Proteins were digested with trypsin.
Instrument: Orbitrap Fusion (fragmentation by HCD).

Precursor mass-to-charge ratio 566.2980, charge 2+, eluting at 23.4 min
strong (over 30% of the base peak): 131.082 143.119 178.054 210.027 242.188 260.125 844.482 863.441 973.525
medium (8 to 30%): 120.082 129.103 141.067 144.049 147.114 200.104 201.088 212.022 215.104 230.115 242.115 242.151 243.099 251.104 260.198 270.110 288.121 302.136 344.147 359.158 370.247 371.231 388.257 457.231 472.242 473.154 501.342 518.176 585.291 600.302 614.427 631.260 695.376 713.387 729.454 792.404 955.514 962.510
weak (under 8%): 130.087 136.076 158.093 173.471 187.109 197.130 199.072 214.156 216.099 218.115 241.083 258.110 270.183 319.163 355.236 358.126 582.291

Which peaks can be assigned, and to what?
y1-H2O 129.10
y1-NH3 130.09
a1 131.08
y1 147.11
internal LQ-CO 214.16
internal LQ 242.15
y2-H2O 242.19
a2 260.13
y2 260.20
b2-H2O 270.11
b2 288.12
internal DDL 344.15
internal LLQ 355.24
y3-H2O 370.25
y3-NH3 371.23
y3 388.26
internal DDLL 457.23
y4 501.34
b4 518.18
y5 614.43
b5 631.26
y6 729.45
y7 844.48
y8-H2O 955.51
y8 973.53

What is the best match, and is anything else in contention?
1. [+57.0215]-TEDDLLQIK: very likely